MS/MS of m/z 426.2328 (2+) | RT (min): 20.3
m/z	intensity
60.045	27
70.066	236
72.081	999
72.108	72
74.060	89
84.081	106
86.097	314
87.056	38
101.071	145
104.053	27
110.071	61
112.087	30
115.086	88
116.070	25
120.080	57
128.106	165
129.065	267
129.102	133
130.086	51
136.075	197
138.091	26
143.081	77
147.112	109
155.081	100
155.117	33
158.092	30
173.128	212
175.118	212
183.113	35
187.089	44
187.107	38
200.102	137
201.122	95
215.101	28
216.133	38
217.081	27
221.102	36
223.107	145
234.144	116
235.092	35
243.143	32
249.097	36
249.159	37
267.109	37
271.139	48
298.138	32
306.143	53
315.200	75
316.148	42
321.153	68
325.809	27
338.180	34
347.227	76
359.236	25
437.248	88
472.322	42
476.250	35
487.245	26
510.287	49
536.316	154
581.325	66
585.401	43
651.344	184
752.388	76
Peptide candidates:
- AGAAAYLSK, probability 98%
Modified residues: none | Neutral mass: 850.451 Da
Peak annotations:
60.045	27	S immonium
70.066	236	?
72.081	999	?
72.108	72	?
74.060	89	?
84.081	106	K-NH3 immonium
86.097	314	L/I immonium
87.056	38	?
101.071	145	a2
104.053	27	?
110.071	61	?
112.087	30	?
115.086	88	?
116.070	25	?
120.080	57	?
128.106	165	?
129.065	267	b2
129.102	133	y1-H2O
130.086	51	y1-NH3
136.075	197	Y immonium
138.091	26	?
143.081	77	?
147.112	109	y1
155.081	100	?
155.117	33	?
158.092	30	?
173.128	212	?
175.118	212	?
183.113	35	?
187.089	44	?
187.107	38	?
200.102	137	b3
201.122	95	?
215.101	28	?
216.133	38	y2-H2O
217.081	27	?
221.102	36	?
223.107	145	?
234.144	116	y2
235.092	35	?
243.143	32	a4
249.097	36	?
249.159	37	?
267.109	37	?
271.139	48	b4
298.138	32	?
306.143	53	int. AAY
315.200	75	?
316.148	42	?
321.153	68	?
325.809	27	?
338.180	34	?
347.227	76	y3
359.236	25	?
437.248	88	?
472.322	42	?
476.250	35	?
487.245	26	?
510.287	49	y4
536.316	154	?
581.325	66	y5
585.401	43	?
651.344	184	?
752.388	76	?
Likely co-fragmented peptide: VTDVVYR/2 at m/z 426.23, with y1 175.12, b2 201.12, b3 316.15, y2 338.18, y3 437.25, y4 536.32, y5 651.34, y6 752.39

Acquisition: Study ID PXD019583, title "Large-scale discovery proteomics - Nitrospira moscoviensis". The sample comes from Nitrospira moscoviensis. The sample: run type: fraction series; strain: M-1; genome: NZ_CP011801.1; material: cells; medium: NOB mineral salts medium with nitrite; setting: membrane bioreactor, steady state; extract: soluble protein fraction, high pH reversed-phase fractionated; fraction: high pH fraction 3. Proteins were proteolysed with trypsin. Analysis was carried out on Q Exactive.